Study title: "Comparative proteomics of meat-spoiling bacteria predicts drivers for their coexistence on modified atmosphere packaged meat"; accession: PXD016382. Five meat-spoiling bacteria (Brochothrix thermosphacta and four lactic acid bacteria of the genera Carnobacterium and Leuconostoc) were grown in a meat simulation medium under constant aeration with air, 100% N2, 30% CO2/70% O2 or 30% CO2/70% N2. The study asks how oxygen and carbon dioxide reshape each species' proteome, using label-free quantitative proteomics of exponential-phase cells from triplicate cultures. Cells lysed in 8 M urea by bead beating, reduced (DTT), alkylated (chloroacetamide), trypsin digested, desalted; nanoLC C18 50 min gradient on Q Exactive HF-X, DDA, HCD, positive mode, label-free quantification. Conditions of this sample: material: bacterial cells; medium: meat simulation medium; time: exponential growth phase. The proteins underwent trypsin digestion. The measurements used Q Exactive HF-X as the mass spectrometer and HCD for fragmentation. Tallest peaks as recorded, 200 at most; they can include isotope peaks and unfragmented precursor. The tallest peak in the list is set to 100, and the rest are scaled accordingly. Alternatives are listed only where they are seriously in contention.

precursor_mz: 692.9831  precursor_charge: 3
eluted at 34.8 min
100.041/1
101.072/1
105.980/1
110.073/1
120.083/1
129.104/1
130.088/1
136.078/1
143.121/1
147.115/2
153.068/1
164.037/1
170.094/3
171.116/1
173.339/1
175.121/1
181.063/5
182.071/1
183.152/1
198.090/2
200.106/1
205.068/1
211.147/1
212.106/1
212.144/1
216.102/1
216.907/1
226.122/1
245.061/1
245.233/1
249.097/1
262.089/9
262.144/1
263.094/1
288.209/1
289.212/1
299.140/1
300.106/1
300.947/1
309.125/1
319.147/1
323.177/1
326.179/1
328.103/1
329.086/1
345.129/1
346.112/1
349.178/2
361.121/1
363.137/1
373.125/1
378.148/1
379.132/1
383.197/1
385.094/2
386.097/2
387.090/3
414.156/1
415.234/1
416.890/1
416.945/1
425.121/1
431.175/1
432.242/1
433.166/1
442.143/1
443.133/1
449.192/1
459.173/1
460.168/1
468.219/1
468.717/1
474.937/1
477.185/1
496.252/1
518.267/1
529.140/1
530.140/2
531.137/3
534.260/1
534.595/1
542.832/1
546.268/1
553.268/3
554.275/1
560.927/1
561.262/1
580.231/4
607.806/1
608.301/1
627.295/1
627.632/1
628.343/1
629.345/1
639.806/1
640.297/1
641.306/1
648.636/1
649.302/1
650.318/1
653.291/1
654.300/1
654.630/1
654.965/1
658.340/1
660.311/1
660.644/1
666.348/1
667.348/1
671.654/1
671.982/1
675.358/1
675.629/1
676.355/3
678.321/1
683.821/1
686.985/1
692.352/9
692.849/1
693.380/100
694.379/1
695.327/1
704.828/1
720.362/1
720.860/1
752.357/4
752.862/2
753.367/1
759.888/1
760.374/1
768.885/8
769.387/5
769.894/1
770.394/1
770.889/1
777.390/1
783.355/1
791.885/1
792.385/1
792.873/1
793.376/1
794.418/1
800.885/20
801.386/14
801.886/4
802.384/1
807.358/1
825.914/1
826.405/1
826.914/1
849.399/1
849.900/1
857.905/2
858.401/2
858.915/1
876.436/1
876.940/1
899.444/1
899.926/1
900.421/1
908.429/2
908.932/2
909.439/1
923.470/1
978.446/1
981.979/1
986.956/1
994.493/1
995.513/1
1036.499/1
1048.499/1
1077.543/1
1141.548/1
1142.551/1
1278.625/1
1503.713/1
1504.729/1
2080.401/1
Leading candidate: NM[+15.9949]TNPPQHM[+15.9949]AEQLGFSDK
Confidence: 0.99
Mods: oxidation on M2 and oxidation on M9 | Calculated mass: 2075.9041 Da | Precursor mass error: +11.3 ppm | Bonds covered: 16 of 17 | Precursor neutral mass: 2075.927 Da | Stretches of unproven order: P6-Q7
Labelled peaks: 800.885 = y(14)(2+); 801.386 = y(14)(2+) iso1; 262.089 = b(2); 768.885 = y(14)-64(2+); 769.387 = y(14)-64(2+) iso1; 801.886 = y(14)(2+) iso2; 752.357 = y(13)(2+); 553.268 = y(5); 908.429 = y(16)(2+); 752.862 = y(13)(2+) iso1; 857.905 = y(15)(2+); 349.178 = y(3); 908.932 = y(16)(2+) iso1; 198.090 = b(2)-64; 858.401 = y(15)(2+) iso1; 147.115 = y(1); 994.493 = y(9); 245.061 = b(2)-17; 459.173 = b(4)-18; 129.104 = y(1)-18; 639.806 = y(11)(2+); 110.073 = H immonium; 363.137 = b(3); 666.348 = y(6); 216.102 = int(TN); 345.129 = b(3)-18; 769.894 = y(14)-64(2+) iso2; 791.885 = y(14)-18(2+); 876.436 = y(16)-64(2+); 477.185 = b(4); 923.470 = y(8); 794.418 = y(7); 792.385 = y(14)-18(2+) iso1; 720.362 = y(13)-64(2+); 262.144 = y(2); 770.394 = y(14)-64(2+) iso3; 753.367 = y(13)(2+) iso2; 876.940 = y(16)-64(2+) iso1; 1141.548 = y(10); 825.914 = y(15)-64(2+); 695.327 = y(12)-17(2+); 130.088 = y(1)-17; 323.177 = int(PPQ); 671.654 = precursor-64(3+); 1077.543 = y(10)-64; 802.384 = y(14)(2+) iso3; 554.275 = y(5) iso1; 299.140 = b(3)-64; 720.860 = y(13)-64(2+) iso1; 120.083 = F immonium; 849.900 = y(15)-17(2+) iso1; 263.094 = b(2) iso1; 1503.713 = y(13); 849.399 = y(15)-17(2+); 654.965 = y(17)(3+); 909.439 = y(16)(2+) iso2; 1142.551 = y(10) iso1; 496.252 = y(4); 101.072 = Q immonium; 899.444 = y(16)-18(2+); 468.717 = b(8)(2+); 1504.729 = y(13) iso1; 346.112 = b(3)-17; 899.926 = y(16)-17(2+); 607.806 = y(11)-64(2+); 686.985 = precursor-18(3+); 226.122 = int(PQ); 777.390 = y(7)-17; 900.421 = y(16)-17(2+) iso1; 171.116 = int(LG); 667.348 = y(6) iso1; 653.291 = b(6)-18; 212.106 = int(NP); 143.121 = int(LG-28)